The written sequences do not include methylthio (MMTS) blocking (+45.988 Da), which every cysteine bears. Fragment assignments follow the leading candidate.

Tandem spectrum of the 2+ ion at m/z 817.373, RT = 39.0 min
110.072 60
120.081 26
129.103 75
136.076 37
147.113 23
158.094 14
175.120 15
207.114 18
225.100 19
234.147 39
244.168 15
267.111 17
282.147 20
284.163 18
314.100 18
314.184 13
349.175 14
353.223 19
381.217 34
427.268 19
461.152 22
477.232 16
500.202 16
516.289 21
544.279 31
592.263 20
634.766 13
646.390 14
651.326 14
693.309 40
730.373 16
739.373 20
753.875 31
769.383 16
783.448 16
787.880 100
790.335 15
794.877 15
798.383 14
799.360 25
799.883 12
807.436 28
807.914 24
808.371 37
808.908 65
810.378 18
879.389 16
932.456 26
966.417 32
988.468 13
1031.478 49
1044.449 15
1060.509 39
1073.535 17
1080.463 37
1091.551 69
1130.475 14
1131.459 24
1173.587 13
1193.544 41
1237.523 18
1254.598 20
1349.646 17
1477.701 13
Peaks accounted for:
ion	m/z
y1	175.120
y6	646.390
y7	783.448
y8	932.456
y9	1060.509
y10	1173.587
b4	461.152
y1-NH3	158.094
b3-H2O	314.100
prec-H2O(2+)	808.371
immonium H	110.072
Sequences that fit:
* DSEEIQCHAVSTLR [90%]
Modifications: only the fixed ones | Molecular formula: C65H108N20O25S2 | Share of listed intensity explained: 17% | Bond coverage: 6 of 13 | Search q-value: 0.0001 | Taxon: Saccharomyces cerevisiae | Precursor neutral mass: 1632.731 Da

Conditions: Species: Saccharomyces cerevisiae. Digested with trypsin.